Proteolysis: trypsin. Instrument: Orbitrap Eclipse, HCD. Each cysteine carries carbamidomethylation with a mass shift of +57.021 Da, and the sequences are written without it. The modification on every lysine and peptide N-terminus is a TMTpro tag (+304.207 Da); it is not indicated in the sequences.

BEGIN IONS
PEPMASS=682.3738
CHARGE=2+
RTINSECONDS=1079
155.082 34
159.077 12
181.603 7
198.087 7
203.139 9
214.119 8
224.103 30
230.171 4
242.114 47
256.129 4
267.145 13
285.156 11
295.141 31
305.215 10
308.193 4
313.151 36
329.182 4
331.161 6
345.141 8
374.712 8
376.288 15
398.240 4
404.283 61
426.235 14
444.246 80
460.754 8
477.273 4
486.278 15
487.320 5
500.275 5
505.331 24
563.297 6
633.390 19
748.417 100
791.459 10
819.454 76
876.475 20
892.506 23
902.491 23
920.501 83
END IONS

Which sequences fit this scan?
VTQDATPGSAL (99%)

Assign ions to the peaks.
155.082: internal PG, 159.077: internal SA, 203.139: y2, 224.103: internal PGS-18, 242.114: internal PGS, 256.129: internal TPG, 305.215: whole tag, 313.151: internal PGSA, 329.182: y4-18, 345.141: internal TQD, 376.288: a1, 404.283: b1, 426.235: y5-18, 444.246: y5, 487.320: b2-18, 505.331: b2, 633.390: b3, 748.417: b4, 791.459: a5, 819.454: b5, 892.506: a6, 902.491: b6-18, 920.501: b6

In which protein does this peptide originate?
Hydroxymethylglutaryl-CoA synthase, cytoplasmic (Hmgcs1, Q8JZK9), residues 388 to 398.